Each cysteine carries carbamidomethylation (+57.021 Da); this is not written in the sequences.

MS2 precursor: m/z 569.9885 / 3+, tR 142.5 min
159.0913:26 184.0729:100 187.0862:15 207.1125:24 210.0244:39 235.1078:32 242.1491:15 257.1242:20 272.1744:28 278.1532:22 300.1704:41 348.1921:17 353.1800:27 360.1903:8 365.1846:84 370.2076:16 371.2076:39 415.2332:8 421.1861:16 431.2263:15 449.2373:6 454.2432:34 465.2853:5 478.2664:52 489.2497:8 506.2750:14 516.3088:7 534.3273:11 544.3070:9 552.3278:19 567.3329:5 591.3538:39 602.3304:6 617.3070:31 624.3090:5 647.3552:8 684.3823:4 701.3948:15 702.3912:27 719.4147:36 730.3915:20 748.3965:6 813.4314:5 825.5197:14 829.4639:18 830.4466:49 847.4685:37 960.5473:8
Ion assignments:
ion	m/z
y2	278.1532
y3	365.1846
y4	478.2664
y5	591.3538
y6	719.4147
y7	847.4685
y8	960.5473
b2	300.1704
b3	371.2076
b5	647.3552
b6	748.3965
y6-H2O	701.3948
y6-NH3	702.3912
y7-H2O	829.4639
y7-NH3	830.4466
y7-H2O²⁺	415.2332
b6-H2O	730.3915
a2	272.1744
AY-CO internal	207.1125
AY internal	235.1078
IQ internal	242.1491
QQ internal	257.1242
AYL internal	348.1921
IQQ internal	370.2076
WAY internal	421.1861
AYLT internal	449.2373
W immonium	159.0913
Sequence: LWAYLTIQQLLSMK
Estimated confidence: 0.99
PTMs: none
Molecular formula: C81H130N18O20S
Calculated mass: 1706.9429 Da
Error: +0.4 ppm
Bonds covered: 10 of 13
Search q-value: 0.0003
Source protein: Inter-alpha-trypsin inhibitor heavy chain H3 (LOC106565822, A0A1S3LD30)
Position in protein: 567-580
Taxon: Salmo salar

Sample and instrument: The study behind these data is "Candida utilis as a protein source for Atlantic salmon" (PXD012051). Derived from Salmo salar. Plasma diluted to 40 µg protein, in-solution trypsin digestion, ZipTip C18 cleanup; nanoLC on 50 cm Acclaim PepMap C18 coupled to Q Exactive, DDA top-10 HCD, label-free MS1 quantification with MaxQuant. Sample details: material: blood plasma. The digest was prepared with trypsin. The data come from Q Exactive.